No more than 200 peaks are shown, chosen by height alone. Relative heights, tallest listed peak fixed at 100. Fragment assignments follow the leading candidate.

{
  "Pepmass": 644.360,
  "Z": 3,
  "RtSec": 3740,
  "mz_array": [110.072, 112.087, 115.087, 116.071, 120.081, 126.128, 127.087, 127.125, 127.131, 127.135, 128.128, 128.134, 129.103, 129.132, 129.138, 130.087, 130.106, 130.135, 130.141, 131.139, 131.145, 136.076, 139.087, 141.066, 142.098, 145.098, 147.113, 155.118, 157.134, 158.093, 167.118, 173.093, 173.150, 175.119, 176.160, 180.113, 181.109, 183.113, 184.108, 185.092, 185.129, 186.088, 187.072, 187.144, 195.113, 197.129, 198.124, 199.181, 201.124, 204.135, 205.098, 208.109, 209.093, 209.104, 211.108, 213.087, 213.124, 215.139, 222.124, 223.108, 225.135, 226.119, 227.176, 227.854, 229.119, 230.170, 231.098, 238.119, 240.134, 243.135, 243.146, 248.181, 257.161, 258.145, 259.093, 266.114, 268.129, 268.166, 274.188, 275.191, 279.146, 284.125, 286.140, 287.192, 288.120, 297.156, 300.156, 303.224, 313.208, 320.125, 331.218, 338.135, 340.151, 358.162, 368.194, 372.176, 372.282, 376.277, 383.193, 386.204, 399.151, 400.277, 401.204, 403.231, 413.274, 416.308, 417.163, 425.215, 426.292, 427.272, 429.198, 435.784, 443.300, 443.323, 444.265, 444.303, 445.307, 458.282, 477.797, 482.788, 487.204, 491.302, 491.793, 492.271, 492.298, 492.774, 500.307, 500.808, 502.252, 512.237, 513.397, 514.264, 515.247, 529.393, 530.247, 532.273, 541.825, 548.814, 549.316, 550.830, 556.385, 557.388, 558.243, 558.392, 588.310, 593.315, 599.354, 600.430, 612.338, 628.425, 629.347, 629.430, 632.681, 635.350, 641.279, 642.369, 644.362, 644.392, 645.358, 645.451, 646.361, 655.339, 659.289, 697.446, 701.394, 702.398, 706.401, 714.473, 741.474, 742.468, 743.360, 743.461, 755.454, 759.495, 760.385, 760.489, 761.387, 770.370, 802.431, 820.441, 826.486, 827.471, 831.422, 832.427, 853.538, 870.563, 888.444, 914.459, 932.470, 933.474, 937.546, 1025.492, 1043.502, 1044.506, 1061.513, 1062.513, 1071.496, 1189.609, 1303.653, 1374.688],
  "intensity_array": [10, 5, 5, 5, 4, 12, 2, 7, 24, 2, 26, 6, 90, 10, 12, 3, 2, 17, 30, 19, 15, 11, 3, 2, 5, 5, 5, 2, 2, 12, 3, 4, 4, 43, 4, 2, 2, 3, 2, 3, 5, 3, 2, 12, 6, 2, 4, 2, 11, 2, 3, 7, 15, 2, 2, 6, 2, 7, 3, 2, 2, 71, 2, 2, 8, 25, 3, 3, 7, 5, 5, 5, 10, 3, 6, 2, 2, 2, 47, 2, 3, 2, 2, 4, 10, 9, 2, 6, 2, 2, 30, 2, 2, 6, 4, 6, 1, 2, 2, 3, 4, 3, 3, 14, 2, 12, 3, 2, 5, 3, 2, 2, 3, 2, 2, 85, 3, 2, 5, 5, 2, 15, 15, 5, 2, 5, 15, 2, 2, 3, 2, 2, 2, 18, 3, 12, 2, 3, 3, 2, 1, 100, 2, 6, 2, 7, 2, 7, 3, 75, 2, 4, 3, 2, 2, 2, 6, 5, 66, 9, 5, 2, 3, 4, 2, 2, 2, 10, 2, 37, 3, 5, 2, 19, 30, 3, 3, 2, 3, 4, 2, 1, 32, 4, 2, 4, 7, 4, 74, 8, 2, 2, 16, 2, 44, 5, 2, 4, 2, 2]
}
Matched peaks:
mz,ion
175.119,y1 +R
274.188,y2 +V
403.231,y3 +E
532.273,y4 +E
760.385,y6 +DL
831.422,y7 +A
932.470,y8 +T
1061.513,y9 +E
802.431,y12^2 +ANK[TMT6plex]
215.139,b2 +TL
870.563,b6
435.784,b6^2
500.307,b7^2 +E
550.830,b8^2 +T
158.093,y1-NH3
257.161,y2-NH3
386.204,y3-NH3
514.264,y4-H2O
515.247,y4-NH3
743.360,y6-NH3
914.459,y8-H2O
1043.502,y9-H2O
197.129,b2-H2O
853.538,b6-NH3
427.272,b6-NH3^2
491.302,b7-H2O^2
491.793,b7-NH3^2
541.825,b8-H2O^2
635.350,b10-NH3^2
820.441,b13-H2O^2
187.144,a2
644.362,precursor^3
288.120,int TAD
300.156,int ADL
340.151,int DLE-H2O
358.162,int DLE
372.176,int LEE
401.204,int TADL
417.163,int ETAD
429.198,int ADLE
487.204,int DLEE
702.398,int NK[TMT6plex]ET
112.087,imm. R-NH3
230.170,intact tag
126.128,tag reporter
127.125,tag reporter
127.131,tag reporter
127.135,tag reporter
128.128,tag reporter
128.134,tag reporter
129.132,tag reporter
129.138,tag reporter
130.135,tag reporter
130.141,tag reporter
131.139,tag reporter
131.145,tag reporter
275.191,y2 isotope
492.298,b7-NH3^2 isotope
500.808,b7^2 isotope
761.387,y6 isotope
832.427,y7 isotope
933.474,y8 isotope
1044.506,y9-H2O isotope
1062.513,y9 isotope
Peptide call: TLLANK[TMT6plex]ETADLEEVR 99%
Mods: a TMT 6/10/11-plex tag on K6; Formula: C80[13C]4H144N21[15N]O29; Explained intensity: 40%; Backbone bonds with an ion: 10 of 14; Source protein: Heat shock 70 kDa protein cognate 5 (Hsc70-5, P29845); Taxon: Drosophila melanogaster; Neutral mass: 1930.058 Da; Stretches of unproven order: T1-L2, A4-K6, D10-L11

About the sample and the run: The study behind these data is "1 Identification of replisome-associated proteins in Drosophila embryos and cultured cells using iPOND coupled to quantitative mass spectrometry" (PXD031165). Sampled organism(s): Drosophila melanogaster. Experimental condition: extract: iPOND streptavidin pull-down of EdU-labelled nascent chromatin; multiplexed conditions: EdU pulse and thymidine chase replicates. Cleavage enzyme: trypsin. The fragments were produced by HCD.